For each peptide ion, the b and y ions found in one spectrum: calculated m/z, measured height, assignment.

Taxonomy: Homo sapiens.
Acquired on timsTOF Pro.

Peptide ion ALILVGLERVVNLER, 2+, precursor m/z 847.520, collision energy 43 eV
531.289, 100 <y4+>
965.614, 94 <b9+>
1390.878, 74 <b13+>
510.365, 65 <b5+>
1064.683, 58 <b10+>
729.425, 23 <y6+>
1519.921, 9 <b14+>

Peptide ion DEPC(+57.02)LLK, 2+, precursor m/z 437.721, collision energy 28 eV
533.312, 100 <y4+>
759.407, 87 <y6+>
630.364, 65 <y5+>
260.197, 60 <y2+>
373.281, 54 <y3+>

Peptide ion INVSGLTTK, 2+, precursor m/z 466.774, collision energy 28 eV
819.457, 100 <y8+>
606.346, 74 <y6+>
705.414, 60 <y7+>
519.314, 36 <y5+>
349.208, 33 <y3+>
327.203, 17 <b3+>
414.235, 15 <b4+>
462.292, 15 <y4+>
786.436, 12 <b8+>
228.134, 11 <b2+>
471.256, 9 <b5+>
685.388, 7 <b7+>
248.160, 6 <y2+>

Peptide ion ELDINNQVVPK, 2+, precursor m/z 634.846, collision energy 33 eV
244.166, 100 <y2+>
798.447, 82 <y7+>
827.389, 75 <b7+>
358.161, 63 <b3+>
911.531, 61 <y8+>
243.134, 58 <b2+>
699.331, 45 <b6+>
684.404, 44 <y6+>
343.234, 40 <y3+>
471.245, 39 <b4+>
570.361, 30 <y5+>
1025.526, 26 <b9+>
1026.558, 26 <y9+>
926.458, 19 <b8+>

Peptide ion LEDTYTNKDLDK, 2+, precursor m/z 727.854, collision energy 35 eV
732.389, 100 <y6+>
833.436, 72 <y7+>
459.209, 62 <b4+>
1212.574, 58 <y10+>
996.500, 55 <y8+>
262.140, 53 <y2+>
618.346, 48 <y5+>
358.161, 47 <b3+>
723.320, 39 <b6+>
837.362, 38 <b7+>
490.251, 36 <y4+>
1080.484, 29 <b9+>
1341.617, 28 <y11+>
1308.595, 22 <b11+>
1193.568, 17 <b10+>
1097.547, 12 <y9+>

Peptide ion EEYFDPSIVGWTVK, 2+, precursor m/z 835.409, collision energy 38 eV
689.398, 100 <y6+>
889.514, 91 <y8+>
422.156, 89 <b3+>
986.567, 74 <y9+>
259.092, 67 <b2+>
1248.662, 66 <y11+>
1080.488, 64 <b9+>
868.336, 59 <b7+>
684.251, 55 <b5+>
802.482, 52 <y7+>
590.330, 42 <y5+>
347.229, 38 <y3+>
1101.594, 11 <y10+>